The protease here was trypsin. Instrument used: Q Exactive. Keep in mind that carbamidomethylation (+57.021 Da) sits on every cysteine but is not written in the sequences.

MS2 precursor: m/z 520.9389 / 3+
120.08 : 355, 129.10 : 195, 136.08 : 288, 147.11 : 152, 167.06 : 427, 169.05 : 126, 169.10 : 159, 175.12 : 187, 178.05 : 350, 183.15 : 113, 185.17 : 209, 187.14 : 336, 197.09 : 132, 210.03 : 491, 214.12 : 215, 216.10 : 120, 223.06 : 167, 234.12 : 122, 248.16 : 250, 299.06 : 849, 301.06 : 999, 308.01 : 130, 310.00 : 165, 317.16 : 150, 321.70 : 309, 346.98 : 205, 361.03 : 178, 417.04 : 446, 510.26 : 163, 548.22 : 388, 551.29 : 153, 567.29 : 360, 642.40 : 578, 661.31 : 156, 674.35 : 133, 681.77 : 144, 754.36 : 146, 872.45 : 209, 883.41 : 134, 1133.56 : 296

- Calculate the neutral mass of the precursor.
  1559.795 Da [(m/z − 1.00728) × 3].

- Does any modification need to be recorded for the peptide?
  No, none to report.

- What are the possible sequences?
  VNTINFDDPEKIR, 0.99

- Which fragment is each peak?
  642.40: y5 | 567.29: y9^2 | 120.08: imm F | 321.70: y5^2 | 1133.56: y9 | 214.12: b2 | 872.45: y7 | 175.12: y1 | 510.26: y8^2 | 674.35: y11^2 | 197.09: b2-NH3

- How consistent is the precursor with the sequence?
  The mass error is +0.3 ppm, as the calculated m/z is 520.9387.

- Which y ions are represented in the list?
  y1, y5, y7, y8, y9 and y11.